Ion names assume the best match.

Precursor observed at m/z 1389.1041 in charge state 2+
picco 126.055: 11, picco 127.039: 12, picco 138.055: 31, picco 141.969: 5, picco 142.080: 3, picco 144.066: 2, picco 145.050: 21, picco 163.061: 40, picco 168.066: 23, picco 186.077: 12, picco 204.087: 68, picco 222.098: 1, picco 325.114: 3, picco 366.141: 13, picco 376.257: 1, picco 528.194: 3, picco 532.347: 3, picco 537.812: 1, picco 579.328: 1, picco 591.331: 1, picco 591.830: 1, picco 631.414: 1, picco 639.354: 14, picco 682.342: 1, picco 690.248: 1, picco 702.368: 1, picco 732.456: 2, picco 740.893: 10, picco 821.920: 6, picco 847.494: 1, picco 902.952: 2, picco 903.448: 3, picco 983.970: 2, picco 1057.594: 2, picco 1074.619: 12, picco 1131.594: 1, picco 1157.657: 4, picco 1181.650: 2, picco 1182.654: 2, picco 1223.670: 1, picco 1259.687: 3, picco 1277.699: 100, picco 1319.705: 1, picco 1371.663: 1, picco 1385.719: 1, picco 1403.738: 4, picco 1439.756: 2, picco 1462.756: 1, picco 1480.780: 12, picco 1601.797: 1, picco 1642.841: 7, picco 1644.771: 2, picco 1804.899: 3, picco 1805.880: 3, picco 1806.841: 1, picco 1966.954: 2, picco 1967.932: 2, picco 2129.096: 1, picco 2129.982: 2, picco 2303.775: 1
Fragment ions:
mz,ion
376.257,y3 +TKK
532.347,y5 +GV
631.414,y6 +V
732.456,y7 +T
847.494,y8 +D
682.342,b7-17
138.055,ox HexNAc fragment
144.066,ox HexNAc fragment
168.066,ox HexNAc-2H2O
186.077,ox HexNAc-H2O
204.087,ox HexNAc
366.141,ox HexHexNAc
528.194,ox Hex2HexNAc
537.812,Y0^2
639.354,Y1^2
740.893,Y2^2
821.920,Y3^2
902.952,Y4^2
983.970,Y5^2
1074.619,Y0
1277.699,Y1
1480.780,Y2
1642.841,Y3
1804.899,Y4
1966.954,Y5
903.448,Y4^2 M+1
Possible identities:
1. LN[+1702.5813]DTVGVTKK (0.90)
Modifications: an N-glycan of composition HexNAc2Hex8 on N2
Molecular formula: C110H189N15O66
Monoisotopic mass: 2776.1894 Da
Error: +1.5 ppm
Explained intensity: 70%
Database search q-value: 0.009
Source protein: Laminin subunit alpha-3 (LAMA3, Q16787)
Residues: 2750-2759
Measured neutral mass: 2776.194 Da
Stretches of unproven order: L1-N2, G6-V7, T8-K10

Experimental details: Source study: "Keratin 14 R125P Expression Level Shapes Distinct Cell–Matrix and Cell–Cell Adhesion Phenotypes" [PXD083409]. Organism of origin: Homo sapiens. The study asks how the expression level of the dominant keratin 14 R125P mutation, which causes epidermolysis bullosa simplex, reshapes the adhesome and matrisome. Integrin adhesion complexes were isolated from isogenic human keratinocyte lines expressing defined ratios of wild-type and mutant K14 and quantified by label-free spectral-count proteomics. Enzymatic digestion was performed using trypsin. The spectra were recorded on Q Exactive HF.